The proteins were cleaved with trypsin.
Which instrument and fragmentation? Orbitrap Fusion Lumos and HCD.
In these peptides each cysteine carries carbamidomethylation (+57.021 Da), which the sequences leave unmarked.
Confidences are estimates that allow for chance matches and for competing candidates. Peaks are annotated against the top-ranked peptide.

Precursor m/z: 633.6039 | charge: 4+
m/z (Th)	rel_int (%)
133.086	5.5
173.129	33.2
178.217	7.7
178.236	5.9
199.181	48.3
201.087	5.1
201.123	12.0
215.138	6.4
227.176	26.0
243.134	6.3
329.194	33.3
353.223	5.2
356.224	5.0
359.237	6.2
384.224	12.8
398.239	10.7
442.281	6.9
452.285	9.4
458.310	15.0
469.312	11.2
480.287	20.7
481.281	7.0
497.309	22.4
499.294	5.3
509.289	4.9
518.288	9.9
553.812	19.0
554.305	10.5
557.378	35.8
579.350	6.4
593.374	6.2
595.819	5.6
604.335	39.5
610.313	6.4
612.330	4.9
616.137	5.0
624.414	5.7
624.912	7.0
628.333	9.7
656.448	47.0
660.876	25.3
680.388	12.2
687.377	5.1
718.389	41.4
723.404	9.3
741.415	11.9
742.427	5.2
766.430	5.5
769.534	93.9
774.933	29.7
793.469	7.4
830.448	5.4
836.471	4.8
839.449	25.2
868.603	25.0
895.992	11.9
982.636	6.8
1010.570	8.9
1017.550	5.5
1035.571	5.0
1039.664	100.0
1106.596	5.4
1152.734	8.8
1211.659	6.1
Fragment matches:
m/z 329.194: y3 +PGR
m/z 442.281: y4 +L
m/z 680.388: y6 +TH
m/z 793.469: y7 +L
m/z 1035.571: y9 +NQ
m/z 518.288: y9++
m/z 1106.596: y10 +A
m/z 553.812: y10++
m/z 604.335: y11++ +T
m/z 660.876: y12++ +L
m/z 718.389: y13++ +D
m/z 774.933: y14++ +L
m/z 839.449: y15++ +E
m/z 895.992: y16++ +L
m/z 201.123: b2 +SL
m/z 499.294: b6
m/z 628.333: b7 +E
m/z 741.415: b8 +L
m/z 1211.659: b12
m/z 1017.550: y9-H2O
m/z 509.289: y9-H2O++
m/z 595.819: y11-NH3++
m/z 766.430: y14-NH3++
m/z 830.448: y15-H2O++
m/z 481.281: b6-H2O
m/z 610.313: b7-H2O
m/z 723.404: b8-H2O
m/z 173.129: a2
Leading candidate: SLGGLAELLELDLTANQLTHLPGR - secure, 99%
Calculated mass: 2530.3755 Da
Mass error: +4.3 ppm
Matched intensity: 39%
Bond coverage: 15 of 23
Precursor neutral mass: 2530.386 Da
Likely also present: LLGNVLVVVLAR (2+, m/z 633.42): b2 227.176, b4 398.239, y4 458.310, b5 497.309, y5 557.378, y6 656.448, y7 769.534, y8 868.603, y10 1039.664